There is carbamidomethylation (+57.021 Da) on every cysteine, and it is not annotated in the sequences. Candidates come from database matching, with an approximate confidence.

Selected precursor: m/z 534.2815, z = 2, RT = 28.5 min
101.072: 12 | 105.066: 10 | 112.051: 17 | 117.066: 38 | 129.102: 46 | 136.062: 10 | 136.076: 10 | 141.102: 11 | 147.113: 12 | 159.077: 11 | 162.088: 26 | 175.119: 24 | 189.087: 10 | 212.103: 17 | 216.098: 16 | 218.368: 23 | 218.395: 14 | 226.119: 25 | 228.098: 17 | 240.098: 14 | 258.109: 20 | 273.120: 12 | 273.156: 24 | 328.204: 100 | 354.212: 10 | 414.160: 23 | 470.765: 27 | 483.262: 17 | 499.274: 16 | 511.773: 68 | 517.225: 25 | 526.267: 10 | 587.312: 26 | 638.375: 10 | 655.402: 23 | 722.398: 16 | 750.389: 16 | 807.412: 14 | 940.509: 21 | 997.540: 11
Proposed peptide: FITEKMGNK (probable, 90%)
Modifications: none
Elemental formula: C47H78N12O14S
Calculated monoisotopic mass: 1066.5481 Da
Cleavages seen: 3 of 8
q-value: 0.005
Protein match: Dynein axonemal heavy chain 14 (DNAH14, Q0VDD8)
Species: Homo sapiens
Observed mass: 1066.548 Da
Labelled peaks: 129.10 [y1-18], 147.11 [y1], 750.39 [b6], 807.41 [b7]

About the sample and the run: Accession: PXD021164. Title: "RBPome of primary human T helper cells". Sampled organism(s): Homo sapiens. Experimental condition: material: CD4+ T helper cells (TH0 culture); treatment: UV crosslinking; extract: oligo-dT RNA interactome capture eluate, RNase treated. The proteins had been digested by trypsin. Note that the data were acquired on Q Exactive HF with HCD fragmentation.